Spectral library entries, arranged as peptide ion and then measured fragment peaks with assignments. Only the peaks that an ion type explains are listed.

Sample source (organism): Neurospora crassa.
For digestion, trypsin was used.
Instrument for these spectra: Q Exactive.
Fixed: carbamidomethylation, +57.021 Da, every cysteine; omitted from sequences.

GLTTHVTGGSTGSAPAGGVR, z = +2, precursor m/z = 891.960
1174.58 = 100.0 y14
1273.65 = 49.0 y15
1073.53 = 42.5 y13
110.07 = 34.8 H immonium
581.34 = 26.9 a6
482.27 = 25.6 a5
556.32 = 21.9 y6
510.27 = 21.7 b5
609.33 = 21.1 b6
237.13 = 20.2 internal HV
175.12 = 19.0 y1
209.14 = 9.8 internal HV-CO
239.11 = 9.2 internal TH
492.26 = 8.5 b5-H2O
771.40 = 7.5 y9
959.48 = 7.1 y11
171.11 = 6.7 b2
1410.71 = 6.2 y16
340.16 = 6.1 internal TTH
591.33 = 6.1 b6-H2O
1016.50 = 5.5 y12
143.12 = 5.3 a2
338.18 = 4.9 internal THV
272.16 = 4.4 b3
Estimated confidence: very high, 99%

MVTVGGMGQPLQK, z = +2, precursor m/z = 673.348
203.12 = 100.0 a2
129.10 = 99.9 y1-H2O
485.31 = 84.7 y4
314.15 = 47.4 b3-H2O
231.12 = 44.3 b2
915.47 = 41.0 y9
104.05 = 35.9 M immonium
101.07 = 26.2 Q immonium
258.15 = 23.9 y2-NH3
339.20 = 23.8 internal QPL
332.17 = 22.2 b3
147.11 = 20.0 y1
275.17 = 16.1 y2
257.16 = 14.4 y2-H2O
670.39 = 12.9 y6
283.14 = 12.9 internal GQP
Estimated confidence: very high, 99%

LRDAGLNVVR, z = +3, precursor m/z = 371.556
513.28 = 100.0 b5
175.12 = 58.3 y1
487.30 = 50.3 y4
274.19 = 40.4 y2
470.27 = 35.9 y4-NH3
598.37 = 31.8 a6
485.28 = 31.1 a5
373.26 = 25.7 y3
385.22 = 14.0 b3
186.12 = 13.8 internal NV-CO
626.36 = 13.6 b6
257.16 = 13.4 y2-NH3
253.17 = 12.8 b2-NH3
740.40 = 10.8 b7
112.09 = 5.6 R-NH3 immonium
158.09 = 5.6 y1-NH3
214.12 = 5.0 internal NV
456.26 = 4.8 b4
428.26 = 4.7 a4
270.19 = 4.3 b2
127.09 = 3.8 b2-NH3(2+)
157.11 = 3.8 y1-H2O
583.36 = 2.9 y5-NH3
496.26 = 2.7 b5-NH3
Estimated confidence: very high, 99%

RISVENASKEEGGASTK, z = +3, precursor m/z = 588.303
129.10 = 100.0 y1-H2O
699.38 = 43.6 b6
585.34 = 35.4 b5
857.45 = 33.0 b8
778.36 = 31.8 y8
147.11 = 26.3 y1
770.42 = 26.0 b7
130.09 = 21.0 y1-NH3
456.30 = 20.8 b4
520.28 = 20.7 y6
649.32 = 19.5 y7
248.16 = 17.8 y2
829.45 = 17.7 a8
760.34 = 12.2 y8-H2O
216.13 = 12.1 internal SK
335.19 = 11.8 y3
993.49 = 10.6 y10
839.44 = 10.4 b8-H2O
906.45 = 10.4 y9
102.06 = 8.6 E immonium
631.30 = 8.3 y7-H2O
548.79 = 8.3 b10-H2O(2+)
840.42 = 8.1 b8-NH3
557.80 = 6.3 b10(2+)
463.25 = 6.1 y5
230.15 = 5.7 y2-H2O
682.35 = 5.4 b6-NH3
557.35 = 5.3 a5
428.30 = 3.7 a4
406.23 = 3.6 y4
985.53 = 3.5 b9
622.32 = 3.4 b11(2+)
582.63 = 3.4 precursor-NH3(3+)
671.39 = 3.3 a6
198.12 = 3.1 internal SK-H2O
Estimated confidence: very high, 99%

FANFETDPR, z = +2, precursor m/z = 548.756
272.17 = 100.0 y2
120.08 = 65.8 F immonium
175.12 = 25.7 y1
191.12 = 16.9 a2
219.11 = 10.2 b2
255.15 = 8.4 y2-NH3
234.12 = 6.2 internal NF-CO
102.06 = 5.3 E immonium
158.09 = 5.0 y1-NH3
186.09 = 4.3 internal AN
333.16 = 4.2 b3
764.36 = 4.0 y6
878.40 = 3.4 y7
277.12 = 3.4 internal FE
617.29 = 3.2 y5
112.09 = 2.7 R-NH3 immonium
262.12 = 2.6 internal NF
Estimated confidence: very high, 99%